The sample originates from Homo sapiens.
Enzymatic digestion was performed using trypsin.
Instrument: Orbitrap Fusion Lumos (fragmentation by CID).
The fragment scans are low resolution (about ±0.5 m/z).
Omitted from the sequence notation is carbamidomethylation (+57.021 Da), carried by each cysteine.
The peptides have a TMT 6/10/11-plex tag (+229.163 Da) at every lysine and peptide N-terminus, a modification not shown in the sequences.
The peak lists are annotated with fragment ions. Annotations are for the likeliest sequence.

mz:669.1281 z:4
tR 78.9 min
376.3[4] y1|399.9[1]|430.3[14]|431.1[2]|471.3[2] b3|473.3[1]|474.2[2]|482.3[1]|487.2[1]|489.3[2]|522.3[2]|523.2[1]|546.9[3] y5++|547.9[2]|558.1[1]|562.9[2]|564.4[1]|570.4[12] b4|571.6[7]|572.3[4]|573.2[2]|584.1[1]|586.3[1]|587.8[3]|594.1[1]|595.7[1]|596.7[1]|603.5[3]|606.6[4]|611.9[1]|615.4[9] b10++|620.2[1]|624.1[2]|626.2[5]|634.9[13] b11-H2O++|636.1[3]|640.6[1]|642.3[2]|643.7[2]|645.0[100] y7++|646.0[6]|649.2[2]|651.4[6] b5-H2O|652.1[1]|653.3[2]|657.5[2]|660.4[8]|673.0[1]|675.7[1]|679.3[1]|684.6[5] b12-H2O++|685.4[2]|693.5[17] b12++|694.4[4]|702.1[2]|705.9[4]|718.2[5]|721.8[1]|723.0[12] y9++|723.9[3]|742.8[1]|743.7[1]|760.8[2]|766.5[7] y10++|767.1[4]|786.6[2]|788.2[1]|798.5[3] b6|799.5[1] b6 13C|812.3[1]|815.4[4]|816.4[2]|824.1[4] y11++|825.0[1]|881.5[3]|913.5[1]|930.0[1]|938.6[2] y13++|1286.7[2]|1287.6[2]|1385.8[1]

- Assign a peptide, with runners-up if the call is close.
  #1 GALVVEDNDSGVPVEETKK	very strong

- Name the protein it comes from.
  Pseudouridylate synthase 7 homolog (PUS7, Q96PZ0), residues 14 to 32.

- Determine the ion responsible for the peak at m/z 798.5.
  You are looking at b6 at m/z 798.5, which corresponds to the first 6 residues (GALVVE), charge 1+.

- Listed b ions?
  b3, b4, b6, b10 and b12.